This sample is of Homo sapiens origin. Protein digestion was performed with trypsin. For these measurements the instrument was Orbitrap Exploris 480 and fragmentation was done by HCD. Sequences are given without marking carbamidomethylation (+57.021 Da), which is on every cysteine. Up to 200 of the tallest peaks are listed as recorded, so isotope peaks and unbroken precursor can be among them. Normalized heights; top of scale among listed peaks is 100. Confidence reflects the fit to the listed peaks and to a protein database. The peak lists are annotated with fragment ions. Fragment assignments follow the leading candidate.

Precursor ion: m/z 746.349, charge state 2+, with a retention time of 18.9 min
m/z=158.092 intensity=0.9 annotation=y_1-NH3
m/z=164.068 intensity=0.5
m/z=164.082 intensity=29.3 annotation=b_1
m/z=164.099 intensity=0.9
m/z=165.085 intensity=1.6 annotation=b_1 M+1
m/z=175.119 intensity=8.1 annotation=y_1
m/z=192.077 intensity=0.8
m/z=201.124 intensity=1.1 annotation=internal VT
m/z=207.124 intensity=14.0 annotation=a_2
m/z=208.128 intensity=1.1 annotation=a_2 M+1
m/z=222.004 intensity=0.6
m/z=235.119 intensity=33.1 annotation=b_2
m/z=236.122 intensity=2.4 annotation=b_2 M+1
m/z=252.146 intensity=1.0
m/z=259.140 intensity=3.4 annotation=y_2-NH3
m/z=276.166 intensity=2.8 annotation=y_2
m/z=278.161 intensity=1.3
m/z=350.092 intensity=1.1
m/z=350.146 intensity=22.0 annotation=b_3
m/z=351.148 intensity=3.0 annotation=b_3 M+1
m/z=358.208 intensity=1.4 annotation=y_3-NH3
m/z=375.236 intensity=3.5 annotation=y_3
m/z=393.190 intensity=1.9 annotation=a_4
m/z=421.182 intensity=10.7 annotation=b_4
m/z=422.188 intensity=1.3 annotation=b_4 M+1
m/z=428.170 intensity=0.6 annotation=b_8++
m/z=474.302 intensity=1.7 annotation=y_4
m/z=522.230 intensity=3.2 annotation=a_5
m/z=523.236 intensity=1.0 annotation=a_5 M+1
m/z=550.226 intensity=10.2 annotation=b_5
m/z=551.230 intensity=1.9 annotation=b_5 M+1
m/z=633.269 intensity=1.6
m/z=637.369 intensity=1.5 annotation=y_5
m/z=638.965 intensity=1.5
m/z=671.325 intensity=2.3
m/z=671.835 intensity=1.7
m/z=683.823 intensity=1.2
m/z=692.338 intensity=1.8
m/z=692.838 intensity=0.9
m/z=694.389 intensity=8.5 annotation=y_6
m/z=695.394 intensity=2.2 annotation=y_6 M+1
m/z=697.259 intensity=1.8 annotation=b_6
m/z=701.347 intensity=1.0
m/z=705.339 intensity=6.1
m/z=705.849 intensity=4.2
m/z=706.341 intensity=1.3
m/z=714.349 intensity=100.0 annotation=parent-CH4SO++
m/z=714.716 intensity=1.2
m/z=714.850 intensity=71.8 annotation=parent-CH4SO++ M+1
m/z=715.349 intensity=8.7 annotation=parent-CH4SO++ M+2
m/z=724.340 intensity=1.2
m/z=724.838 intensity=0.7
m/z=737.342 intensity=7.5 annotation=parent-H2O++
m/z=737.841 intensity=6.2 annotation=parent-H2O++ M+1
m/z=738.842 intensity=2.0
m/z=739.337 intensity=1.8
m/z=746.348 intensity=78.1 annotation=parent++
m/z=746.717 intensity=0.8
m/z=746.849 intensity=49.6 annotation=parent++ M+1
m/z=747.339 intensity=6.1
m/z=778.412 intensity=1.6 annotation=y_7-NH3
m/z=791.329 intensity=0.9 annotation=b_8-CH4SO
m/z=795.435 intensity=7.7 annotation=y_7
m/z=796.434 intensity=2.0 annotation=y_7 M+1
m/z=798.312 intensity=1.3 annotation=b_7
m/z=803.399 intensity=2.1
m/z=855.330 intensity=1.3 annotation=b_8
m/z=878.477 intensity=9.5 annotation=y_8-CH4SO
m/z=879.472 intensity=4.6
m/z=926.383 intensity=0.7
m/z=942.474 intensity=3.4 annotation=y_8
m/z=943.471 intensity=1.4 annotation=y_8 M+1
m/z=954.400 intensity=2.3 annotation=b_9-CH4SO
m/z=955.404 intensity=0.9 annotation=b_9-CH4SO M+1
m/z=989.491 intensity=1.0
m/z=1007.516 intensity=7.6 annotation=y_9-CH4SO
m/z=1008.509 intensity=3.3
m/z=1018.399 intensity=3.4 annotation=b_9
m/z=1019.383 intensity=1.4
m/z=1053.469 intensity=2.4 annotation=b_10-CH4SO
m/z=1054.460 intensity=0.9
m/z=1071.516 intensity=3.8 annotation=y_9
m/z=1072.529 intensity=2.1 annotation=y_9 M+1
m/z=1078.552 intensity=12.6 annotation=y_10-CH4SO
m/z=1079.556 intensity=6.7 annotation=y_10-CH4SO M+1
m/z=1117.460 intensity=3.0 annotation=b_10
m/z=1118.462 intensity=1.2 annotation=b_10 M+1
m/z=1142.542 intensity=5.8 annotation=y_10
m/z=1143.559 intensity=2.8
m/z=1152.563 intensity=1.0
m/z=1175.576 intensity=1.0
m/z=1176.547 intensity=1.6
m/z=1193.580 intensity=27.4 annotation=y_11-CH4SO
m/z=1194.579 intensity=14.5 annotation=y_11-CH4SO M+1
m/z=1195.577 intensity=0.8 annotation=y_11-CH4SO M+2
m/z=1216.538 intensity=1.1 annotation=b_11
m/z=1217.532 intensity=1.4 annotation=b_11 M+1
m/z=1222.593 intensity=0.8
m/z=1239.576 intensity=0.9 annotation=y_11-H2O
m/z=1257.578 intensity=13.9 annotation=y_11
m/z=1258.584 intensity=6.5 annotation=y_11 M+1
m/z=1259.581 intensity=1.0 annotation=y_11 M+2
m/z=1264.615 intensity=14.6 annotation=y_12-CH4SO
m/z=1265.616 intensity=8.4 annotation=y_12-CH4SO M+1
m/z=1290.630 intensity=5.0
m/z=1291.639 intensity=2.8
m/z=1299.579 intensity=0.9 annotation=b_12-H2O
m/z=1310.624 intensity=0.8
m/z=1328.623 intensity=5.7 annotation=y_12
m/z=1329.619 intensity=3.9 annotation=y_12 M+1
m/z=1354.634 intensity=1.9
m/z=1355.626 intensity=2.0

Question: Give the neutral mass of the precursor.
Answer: 1490.683 Da, obtained as 2 × (m/z − 1.00728).

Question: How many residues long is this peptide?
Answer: Its length is 13 residues.

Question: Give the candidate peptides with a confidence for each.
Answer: [Delta:H(2)C(2)]-HADAEM[Oxidation]TGYVVTR (very likely, 85%)

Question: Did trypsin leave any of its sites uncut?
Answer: Count: 0.